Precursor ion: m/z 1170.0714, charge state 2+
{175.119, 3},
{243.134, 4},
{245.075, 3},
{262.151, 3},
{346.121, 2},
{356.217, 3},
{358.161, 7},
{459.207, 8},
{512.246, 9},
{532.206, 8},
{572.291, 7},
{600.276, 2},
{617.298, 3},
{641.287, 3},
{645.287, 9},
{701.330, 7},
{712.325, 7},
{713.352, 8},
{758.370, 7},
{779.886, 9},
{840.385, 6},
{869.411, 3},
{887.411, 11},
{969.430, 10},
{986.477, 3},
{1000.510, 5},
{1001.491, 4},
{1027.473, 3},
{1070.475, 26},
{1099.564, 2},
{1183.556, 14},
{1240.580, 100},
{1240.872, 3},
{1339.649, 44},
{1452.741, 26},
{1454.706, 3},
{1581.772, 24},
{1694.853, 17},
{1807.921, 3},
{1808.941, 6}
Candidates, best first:
* WTDELLELVGLTEQAESYSR	0.99
Molecular formula: C103H159N25O37 | Protein: ABC transporter related protein (Pden_1855, A1B358) | Species: Paracoccus denitrificans | Precursor neutral mass: 2338.128 Da | Residues the ladder does not order: W1-E4, S17-Y18
Fragment assignments: 175.12 is y1 +R, 262.15 is y2 +S, 512.25 is y4 +SY, 641.29 is y5 +E, 712.33 is y6 +A, 840.39 is y7 +Q, 969.43 is y8 +E, 1070.48 is y9 +T, 1183.56 is y10 +L, 1240.58 is y11 +G, 1339.65 is y12 +V, 1452.74 is y13 +L, 1581.77 is y14 +E, 1694.85 is y15 +L, 532.21 is b4, 645.29 is b5 +L, 758.37 is b6 +L, 887.41 is b7 +E, 1099.56 is b9 +LV, 869.41 is b7-H2O, 243.13 is internal EL, 245.08 is internal DE, 346.12 is internal TDE, 356.22 is internal ELL, 358.16 is internal DEL, 459.21 is internal TDEL

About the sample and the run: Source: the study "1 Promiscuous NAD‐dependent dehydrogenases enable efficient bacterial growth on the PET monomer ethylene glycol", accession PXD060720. Source organism: Paracoccus denitrificans SD1. Sample details: material: cells. The enzyme used for digestion was trypsin. For these measurements the instrument was Orbitrap Exploris 480 and fragmentation was done by HCD.